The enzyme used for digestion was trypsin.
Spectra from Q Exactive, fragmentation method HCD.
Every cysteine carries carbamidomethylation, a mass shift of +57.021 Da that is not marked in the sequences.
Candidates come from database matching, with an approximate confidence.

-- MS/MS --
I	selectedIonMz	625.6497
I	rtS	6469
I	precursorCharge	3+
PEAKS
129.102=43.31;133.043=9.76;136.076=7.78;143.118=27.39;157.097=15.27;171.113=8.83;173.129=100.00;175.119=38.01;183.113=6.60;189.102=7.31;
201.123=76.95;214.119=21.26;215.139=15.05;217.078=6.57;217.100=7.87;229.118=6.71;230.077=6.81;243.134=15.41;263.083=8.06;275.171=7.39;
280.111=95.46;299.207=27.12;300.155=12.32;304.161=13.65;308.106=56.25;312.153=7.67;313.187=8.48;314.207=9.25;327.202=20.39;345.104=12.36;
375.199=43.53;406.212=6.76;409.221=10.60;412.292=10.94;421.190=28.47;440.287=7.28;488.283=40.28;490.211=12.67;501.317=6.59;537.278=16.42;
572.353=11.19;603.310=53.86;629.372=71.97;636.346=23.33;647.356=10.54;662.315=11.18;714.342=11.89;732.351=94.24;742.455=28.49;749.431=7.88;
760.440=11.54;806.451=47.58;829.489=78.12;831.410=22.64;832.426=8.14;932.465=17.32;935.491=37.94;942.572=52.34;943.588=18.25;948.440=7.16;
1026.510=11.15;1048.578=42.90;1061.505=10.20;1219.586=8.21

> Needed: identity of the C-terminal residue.
Arginine [R].

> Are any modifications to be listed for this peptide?
No, there is none to report.

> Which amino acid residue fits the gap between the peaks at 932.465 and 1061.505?
Observed difference: 129.040. Matching residue: glutamate (E). Residue mass: 129.043.

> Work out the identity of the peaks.
y1 (175.12), y2 (304.16), y3 (375.20), y4 (488.28), y5 (603.31), y6 (732.35), y8 (932.47), y9 (1061.51), y11 (1219.59), b2 (157.10), b3 (214.12), b4 (327.20), b5 (440.29), y6-18 (714.34), b11-18 (1026.51), a2 (129.10), a4 (299.21), a5 (412.29), internal DIA (300.16), internal IIS (314.21)

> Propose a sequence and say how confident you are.
GVGIISEGTETVEDIAER [0.99]

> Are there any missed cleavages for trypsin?
It has none.

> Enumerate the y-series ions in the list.
y1, y2, y3, y4, y5, y6, y8, y9 and y11.

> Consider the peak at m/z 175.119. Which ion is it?
Assignment for m/z 175.119: y1, i.e. the last residue (R), charge 1+.

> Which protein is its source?
Sodium/potassium-transporting ATPase subunit alpha (NEMVEDRAFT_v1g186331, A7S6M1), residues 674 to 691.